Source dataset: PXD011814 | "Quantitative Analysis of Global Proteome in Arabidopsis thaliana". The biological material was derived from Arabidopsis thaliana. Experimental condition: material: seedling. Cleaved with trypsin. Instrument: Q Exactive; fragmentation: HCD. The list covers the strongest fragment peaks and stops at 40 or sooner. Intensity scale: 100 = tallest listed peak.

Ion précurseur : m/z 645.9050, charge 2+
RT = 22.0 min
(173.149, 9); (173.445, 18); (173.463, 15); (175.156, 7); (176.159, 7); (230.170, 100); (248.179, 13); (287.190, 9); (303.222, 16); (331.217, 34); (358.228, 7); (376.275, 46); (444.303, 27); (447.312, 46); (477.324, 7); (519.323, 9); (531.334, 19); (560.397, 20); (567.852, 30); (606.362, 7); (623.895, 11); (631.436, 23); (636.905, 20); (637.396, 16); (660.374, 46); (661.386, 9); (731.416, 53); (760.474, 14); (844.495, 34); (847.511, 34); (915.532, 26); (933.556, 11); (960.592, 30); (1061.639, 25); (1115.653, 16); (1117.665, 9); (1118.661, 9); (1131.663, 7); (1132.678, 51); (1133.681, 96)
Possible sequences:
- [TMT6plex]-TLSEAIAK[TMT6plex] | 0.99
Theoretical neutral mass: 1289.7960 Da; Mass error: -0.5 ppm; Intensity explained: 61%; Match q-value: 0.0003; Order not fixed by the main ion series: none
Fragment annotation:
y1 376.275
y2 447.312
y3 560.397
y4 631.436
y5 760.474
y6 847.511
y7 960.592
b1 331.217
b2 444.303
b3 531.334
b4 660.374
b5 731.416
b6 844.495
b7 915.532
a1 303.222
precursor-18^2+ 636.905
precursor-17^2+ 637.396
tag ion 230.170